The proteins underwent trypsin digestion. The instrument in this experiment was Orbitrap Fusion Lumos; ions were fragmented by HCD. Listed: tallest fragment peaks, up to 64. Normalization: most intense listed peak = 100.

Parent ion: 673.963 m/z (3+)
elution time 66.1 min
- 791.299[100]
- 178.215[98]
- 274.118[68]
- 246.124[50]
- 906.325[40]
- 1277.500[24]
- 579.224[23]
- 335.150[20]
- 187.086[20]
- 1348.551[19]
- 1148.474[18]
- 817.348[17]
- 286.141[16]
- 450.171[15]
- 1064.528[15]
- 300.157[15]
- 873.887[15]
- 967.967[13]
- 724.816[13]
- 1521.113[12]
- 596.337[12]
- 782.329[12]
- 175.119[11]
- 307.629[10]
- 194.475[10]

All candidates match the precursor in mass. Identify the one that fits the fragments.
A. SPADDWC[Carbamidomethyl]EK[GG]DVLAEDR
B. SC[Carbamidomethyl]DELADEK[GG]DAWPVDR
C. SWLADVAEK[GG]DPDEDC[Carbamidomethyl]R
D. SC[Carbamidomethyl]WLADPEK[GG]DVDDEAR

C. The b and y ion matches total 1 for A, 4 for B, 12 for C and 1 for D.

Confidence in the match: almost certain, 99%
Assignments:
m/z 175.119: y1
m/z 246.124: a2
m/z 274.118: b2
m/z 286.141: ADV internal
m/z 300.157: LAD internal
m/z 335.150: y2
m/z 450.171: y3
m/z 579.224: y4
m/z 791.299: y6
m/z 817.348: y13^2
m/z 873.887: y14^2
m/z 906.325: y7
m/z 1148.474: y8
m/z 1277.500: y9
m/z 1348.551: y10